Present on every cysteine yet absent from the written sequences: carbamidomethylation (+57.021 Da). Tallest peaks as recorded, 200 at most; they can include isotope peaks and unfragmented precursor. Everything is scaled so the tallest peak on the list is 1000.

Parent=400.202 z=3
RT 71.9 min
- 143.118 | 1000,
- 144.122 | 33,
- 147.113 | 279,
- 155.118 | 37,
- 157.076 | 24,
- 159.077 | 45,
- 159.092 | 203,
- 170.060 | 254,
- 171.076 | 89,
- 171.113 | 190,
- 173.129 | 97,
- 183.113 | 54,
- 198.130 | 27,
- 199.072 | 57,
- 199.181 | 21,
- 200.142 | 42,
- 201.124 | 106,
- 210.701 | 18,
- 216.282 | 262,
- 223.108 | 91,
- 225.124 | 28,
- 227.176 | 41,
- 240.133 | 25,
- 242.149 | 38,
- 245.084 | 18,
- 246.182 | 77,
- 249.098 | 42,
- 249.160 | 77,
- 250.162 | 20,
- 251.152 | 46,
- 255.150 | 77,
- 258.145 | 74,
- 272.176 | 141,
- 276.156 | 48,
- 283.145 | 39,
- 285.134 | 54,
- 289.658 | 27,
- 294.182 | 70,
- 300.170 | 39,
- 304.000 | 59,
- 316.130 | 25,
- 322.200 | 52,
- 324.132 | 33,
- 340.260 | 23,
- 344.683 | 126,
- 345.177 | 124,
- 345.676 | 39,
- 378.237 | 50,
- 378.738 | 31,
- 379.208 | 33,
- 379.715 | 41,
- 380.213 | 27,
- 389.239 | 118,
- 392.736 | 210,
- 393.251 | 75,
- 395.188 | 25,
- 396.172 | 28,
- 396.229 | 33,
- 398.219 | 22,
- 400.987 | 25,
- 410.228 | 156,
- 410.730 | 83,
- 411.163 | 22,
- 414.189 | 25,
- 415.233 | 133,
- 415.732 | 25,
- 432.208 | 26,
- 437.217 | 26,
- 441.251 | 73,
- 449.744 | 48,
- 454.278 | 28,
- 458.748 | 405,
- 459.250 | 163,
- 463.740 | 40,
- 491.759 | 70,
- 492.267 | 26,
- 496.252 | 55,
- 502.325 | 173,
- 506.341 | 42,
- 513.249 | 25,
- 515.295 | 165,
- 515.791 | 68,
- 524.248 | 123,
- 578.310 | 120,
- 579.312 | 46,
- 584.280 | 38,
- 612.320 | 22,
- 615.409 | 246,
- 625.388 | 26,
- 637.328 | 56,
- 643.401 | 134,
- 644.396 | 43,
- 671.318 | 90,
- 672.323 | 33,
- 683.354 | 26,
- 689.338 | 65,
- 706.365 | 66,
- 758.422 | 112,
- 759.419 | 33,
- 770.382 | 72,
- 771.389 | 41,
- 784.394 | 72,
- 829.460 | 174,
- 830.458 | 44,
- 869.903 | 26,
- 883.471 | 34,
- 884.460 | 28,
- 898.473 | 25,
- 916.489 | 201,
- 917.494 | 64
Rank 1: ESYLQHFFK (prob. 0.90)
Modifications: none | Elemental formula: C58H79N13O15 | Explained intensity: 14% | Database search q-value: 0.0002 | Observed mass: 1197.584 Da | Residues whose order the peaks leave open: E1-S2
Annotation:
ion	m/z
y1	147.113
b2-H2O	199.072
y4^2	289.658
y2	294.182
y5-NH3^2	345.177
y5-NH3^2 isotope	345.676
y6^2	410.228
y6^2 isotope	410.730
y3	441.251
y7^2	491.759
y4	578.310
y4 isotope	579.312
y5-NH3	689.338
y5	706.365

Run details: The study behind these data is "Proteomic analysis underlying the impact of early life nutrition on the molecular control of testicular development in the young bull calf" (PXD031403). The sample comes from Bos taurus. Recorded for this sample: material: testes parenchyma. Protein digestion was performed with trypsin. Instrument: Q Exactive (fragmentation by HCD).